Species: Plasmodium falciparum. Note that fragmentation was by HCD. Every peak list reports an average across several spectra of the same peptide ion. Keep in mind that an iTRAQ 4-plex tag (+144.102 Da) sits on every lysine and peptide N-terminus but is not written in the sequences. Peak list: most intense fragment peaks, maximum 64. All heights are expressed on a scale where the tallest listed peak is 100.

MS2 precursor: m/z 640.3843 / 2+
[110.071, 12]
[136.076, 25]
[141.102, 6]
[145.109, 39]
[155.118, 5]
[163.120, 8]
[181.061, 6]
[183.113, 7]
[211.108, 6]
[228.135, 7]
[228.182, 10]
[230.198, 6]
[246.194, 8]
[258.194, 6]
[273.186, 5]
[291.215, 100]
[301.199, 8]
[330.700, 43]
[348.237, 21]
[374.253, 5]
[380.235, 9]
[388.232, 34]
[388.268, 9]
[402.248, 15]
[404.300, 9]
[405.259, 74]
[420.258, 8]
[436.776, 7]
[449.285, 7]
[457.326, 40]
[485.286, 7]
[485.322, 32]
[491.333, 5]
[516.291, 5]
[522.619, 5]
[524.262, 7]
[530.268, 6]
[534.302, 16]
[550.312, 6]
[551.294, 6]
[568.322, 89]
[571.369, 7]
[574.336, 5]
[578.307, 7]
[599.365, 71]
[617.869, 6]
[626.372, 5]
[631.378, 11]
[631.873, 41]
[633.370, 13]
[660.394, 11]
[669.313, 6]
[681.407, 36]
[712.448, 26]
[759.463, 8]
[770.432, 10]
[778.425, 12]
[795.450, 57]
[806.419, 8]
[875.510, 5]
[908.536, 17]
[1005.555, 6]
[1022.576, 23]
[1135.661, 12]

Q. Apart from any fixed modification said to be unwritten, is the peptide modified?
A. None.

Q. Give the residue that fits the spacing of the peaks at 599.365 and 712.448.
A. The spacing comes out at 113.083. That corresponds to leucine or isoleucine (L/I), residue mass 113.084.

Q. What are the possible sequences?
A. LNINLYNK
Match confidence: 0.99
Other candidates: none

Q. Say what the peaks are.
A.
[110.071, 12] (none)
[136.076, 25] (Imm-Y)
[141.102, 6] (none)
[145.109, 39] (whole tag)
[155.118, 5] (none)
[163.120, 8] (none)
[181.061, 6] (none)
[183.113, 7] (none)
[211.108, 6] (none)
[228.135, 7] (internal-NI)
[228.182, 10] (none)
[230.198, 6] (a1)
[246.194, 8] (none)
[258.194, 6] (b1)
[273.186, 5] (none)
[291.215, 100] (y1)
[301.199, 8] (none)
[330.700, 43] (none)
[348.237, 21] (none)
[374.253, 5] (none)
[380.235, 9] (none)
[388.232, 34] (y2-NH3)
[388.268, 9] (none)
[402.248, 15] (none)
[404.300, 9] (none)
[405.259, 74] (y2)
[420.258, 8] (none)
[436.776, 7] (none)
[449.285, 7] (none)
[457.326, 40] (a3)
[485.286, 7] (none)
[485.322, 32] (b3)
[491.333, 5] (none)
[516.291, 5] (none)
[522.619, 5] (none)
[524.262, 7] (none)
[530.268, 6] (none)
[534.302, 16] (none)
[550.312, 6] (y3-H2O)
[551.294, 6] (y3-NH3)
[568.322, 89] (y3)
[571.369, 7] (a4)
[574.336, 5] (none)
[578.307, 7] (none)
[599.365, 71] (b4)
[617.869, 6] (none)
[626.372, 5] (none)
[631.378, 11] (parent-H2O++)
[631.873, 41] (parent-NH3++)
[633.370, 13] (none)
[660.394, 11] (none)
[669.313, 6] (none)
[681.407, 36] (y4)
[712.448, 26] (b5)
[759.463, 8] (none)
[770.432, 10] (none)
[778.425, 12] (y5-NH3)
[795.450, 57] (y5)
[806.419, 8] (none)
[875.510, 5] (b6)
[908.536, 17] (y6)
[1005.555, 6] (y7-NH3)
[1022.576, 23] (y7)
[1135.661, 12] (none)

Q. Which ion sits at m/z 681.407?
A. Assignment for m/z 681.407: y4, i.e. the last 4 residues (LYNK), charge 1+.